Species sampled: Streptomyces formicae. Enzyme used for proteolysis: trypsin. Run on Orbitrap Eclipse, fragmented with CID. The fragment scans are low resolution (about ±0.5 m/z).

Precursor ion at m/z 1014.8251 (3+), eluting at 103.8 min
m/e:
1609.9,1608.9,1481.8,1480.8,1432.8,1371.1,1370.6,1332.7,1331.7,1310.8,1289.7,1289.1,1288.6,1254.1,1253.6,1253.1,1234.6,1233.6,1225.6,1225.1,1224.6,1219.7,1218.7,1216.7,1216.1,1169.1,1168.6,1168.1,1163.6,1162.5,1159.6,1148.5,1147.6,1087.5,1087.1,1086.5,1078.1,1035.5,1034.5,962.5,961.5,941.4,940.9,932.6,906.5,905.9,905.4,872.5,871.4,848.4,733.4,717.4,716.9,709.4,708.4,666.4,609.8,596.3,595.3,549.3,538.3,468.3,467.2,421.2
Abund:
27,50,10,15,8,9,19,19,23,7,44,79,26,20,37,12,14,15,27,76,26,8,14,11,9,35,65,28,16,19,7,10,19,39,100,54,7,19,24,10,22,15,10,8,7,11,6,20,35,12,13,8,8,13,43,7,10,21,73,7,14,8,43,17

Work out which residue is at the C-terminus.
Arginine, written R.

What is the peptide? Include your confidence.
(+304.21)-TGGNVDLGEALTDDFAQYYLGAYER (prob. 0.99)

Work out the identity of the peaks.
{"467.2": "y3 +YER", "538.3": "y4 +A", "595.3": "y5 +G", "708.4": "y6 +L", "871.4": "y7 +Y", "1034.5": "y8 +Y", "1162.5": "y9 +Q", "1233.6": "y10 +A", "733.4": "b5", "848.4": "b6 +D", "961.5": "b7 +L", "1147.6": "b9 +GE", "1218.7": "b10 +A", "609.8": "b10^2", "1331.7": "b11 +L", "666.4": "b11^2", "1432.8": "b12 +T", "716.9": "b12^2", "905.9": "b15^2 +DDF", "941.4": "b16^2 +A", "1086.5": "b18^2 +QY", "1168.6": "b19^2 +Y", "1224.6": "b20^2 +L", "1288.6": "b22^2 +GA", "1370.6": "b23^2 +Y", "1253.1": "b21^2 or y22-18^2", "468.3": "y3+i", "596.3": "y5+i", "709.4": "y6+i", "872.5": "y7+i", "962.5": "b7+i", "1035.5": "y8+i", "1148.5": "b9+i", "1163.6": "y9+i", "1219.7": "b10+i", "1332.7": "b11+i"}

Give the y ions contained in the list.
y3, y4, y5, y6, y7, y8, y9 and y10.

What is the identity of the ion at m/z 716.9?
The annotation at m/z 716.9 is b12^2, which stands for the first 12 residues (TGGNVDLGEALT), charge 2+.

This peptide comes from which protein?
Zinc carboxypeptidase (KY5_1872c, A0A291Q522), residues 649 to 673.